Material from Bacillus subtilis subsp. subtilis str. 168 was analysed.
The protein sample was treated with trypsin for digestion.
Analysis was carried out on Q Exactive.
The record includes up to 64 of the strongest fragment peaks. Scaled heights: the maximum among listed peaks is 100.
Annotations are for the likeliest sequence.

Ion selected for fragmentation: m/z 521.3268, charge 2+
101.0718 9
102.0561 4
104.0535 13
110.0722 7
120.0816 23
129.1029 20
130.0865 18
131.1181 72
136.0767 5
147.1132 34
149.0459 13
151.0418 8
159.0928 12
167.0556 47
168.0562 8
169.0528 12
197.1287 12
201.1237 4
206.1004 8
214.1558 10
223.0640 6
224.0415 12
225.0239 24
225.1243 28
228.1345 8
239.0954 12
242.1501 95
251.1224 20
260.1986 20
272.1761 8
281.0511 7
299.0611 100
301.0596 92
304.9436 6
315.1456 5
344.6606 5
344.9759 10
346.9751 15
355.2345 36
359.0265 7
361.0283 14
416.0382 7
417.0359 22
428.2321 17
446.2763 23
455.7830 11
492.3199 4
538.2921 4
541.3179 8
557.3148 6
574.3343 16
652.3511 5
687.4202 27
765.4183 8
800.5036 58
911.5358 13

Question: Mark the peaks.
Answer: {"147.1132": "y1 +K", "260.1986": "y2 +L", "446.2763": "y3 +W", "574.3343": "y4 +Q", "687.4202": "y5 +L", "800.5036": "y6 +I", "242.1501": "b2 +LQ", "355.2345": "b3 +I", "129.1029": "y1-H2O", "130.0865": "y1-NH3", "911.5358": "y7-NH3", "225.1243": "b2-NH3", "214.1558": "a2", "428.2321": "int LQW", "541.3179": "int ILQW", "101.0718": "immonium Q", "159.0928": "immonium W"}

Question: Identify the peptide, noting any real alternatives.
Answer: LQILQWLK
P(correct): 99%